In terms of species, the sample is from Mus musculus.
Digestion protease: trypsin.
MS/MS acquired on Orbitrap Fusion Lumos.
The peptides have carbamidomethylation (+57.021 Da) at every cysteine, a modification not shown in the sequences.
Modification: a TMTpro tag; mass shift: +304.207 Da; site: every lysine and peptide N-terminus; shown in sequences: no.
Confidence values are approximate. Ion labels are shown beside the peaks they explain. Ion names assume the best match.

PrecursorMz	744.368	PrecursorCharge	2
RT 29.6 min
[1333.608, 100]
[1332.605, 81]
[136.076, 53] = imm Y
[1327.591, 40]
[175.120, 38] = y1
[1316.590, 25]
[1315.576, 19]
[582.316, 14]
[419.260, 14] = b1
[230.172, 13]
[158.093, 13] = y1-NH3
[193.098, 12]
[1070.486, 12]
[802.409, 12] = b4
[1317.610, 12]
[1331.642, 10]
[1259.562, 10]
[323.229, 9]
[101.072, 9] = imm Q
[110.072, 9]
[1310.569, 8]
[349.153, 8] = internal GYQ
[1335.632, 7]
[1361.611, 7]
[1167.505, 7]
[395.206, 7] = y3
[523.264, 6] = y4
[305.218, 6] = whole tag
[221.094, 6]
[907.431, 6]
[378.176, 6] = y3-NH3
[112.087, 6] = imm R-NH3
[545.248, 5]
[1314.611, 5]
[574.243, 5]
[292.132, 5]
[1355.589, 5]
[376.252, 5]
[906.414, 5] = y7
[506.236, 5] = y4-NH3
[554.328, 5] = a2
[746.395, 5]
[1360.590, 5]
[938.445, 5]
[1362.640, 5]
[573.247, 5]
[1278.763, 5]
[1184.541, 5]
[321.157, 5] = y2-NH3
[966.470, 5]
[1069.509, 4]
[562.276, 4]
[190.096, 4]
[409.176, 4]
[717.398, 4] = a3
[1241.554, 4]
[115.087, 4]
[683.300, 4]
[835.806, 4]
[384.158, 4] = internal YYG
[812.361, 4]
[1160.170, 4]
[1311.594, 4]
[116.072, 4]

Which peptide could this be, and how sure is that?
NYYGYQGYR
Assignment confidence: almost certain, 99%

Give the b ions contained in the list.
b1 and b4.

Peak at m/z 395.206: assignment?
That peak, m/z 395.206, is y3: the last 3 residues (GYR), charge 1+.

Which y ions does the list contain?
y1, y3, y4 and y7.

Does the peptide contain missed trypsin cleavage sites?
It has none.